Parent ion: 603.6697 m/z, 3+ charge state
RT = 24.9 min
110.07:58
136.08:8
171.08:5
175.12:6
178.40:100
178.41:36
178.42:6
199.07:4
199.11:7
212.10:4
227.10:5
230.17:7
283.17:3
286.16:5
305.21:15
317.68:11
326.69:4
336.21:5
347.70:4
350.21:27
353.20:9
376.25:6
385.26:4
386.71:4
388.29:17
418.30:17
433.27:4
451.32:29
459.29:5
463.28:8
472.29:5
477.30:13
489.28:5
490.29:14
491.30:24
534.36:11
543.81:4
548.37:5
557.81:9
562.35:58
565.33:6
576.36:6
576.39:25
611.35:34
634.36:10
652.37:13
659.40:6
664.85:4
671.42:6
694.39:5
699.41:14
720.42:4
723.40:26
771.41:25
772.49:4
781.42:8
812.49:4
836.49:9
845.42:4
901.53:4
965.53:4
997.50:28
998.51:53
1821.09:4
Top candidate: (tmtpro)-TGVHLPEPNLNSAR
Confidence: 90%
Molecular formula: C72[13C]7H130N22[15N]2O24
Calculated monoisotopic mass: 1807.9865 Da
Mass error: +0.4 ppm
Intensity explained: 30%
Bonds covered: 6 of 13
From protein: Zinc finger protein 106 (ZNF106, Q9H2Y7)
Observed mass: 1807.987 Da
Peak identities:
175.12 → y1
771.41 → y7
997.50 → y9
463.28 → b2
562.35 → b3
699.41 → b4
350.21 → b4²⁺
812.49 → b5
664.85 → y12-H2O²⁺
534.36 → a3
671.42 → a4
110.07 → imm(H)
305.21 → intact tag

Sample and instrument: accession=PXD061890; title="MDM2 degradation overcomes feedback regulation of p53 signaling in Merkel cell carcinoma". Species: Homo sapiens. Proteins were subjected to digestion with trypsin. For these measurements the instrument was Orbitrap Fusion Lumos and fragmentation was done by HCD.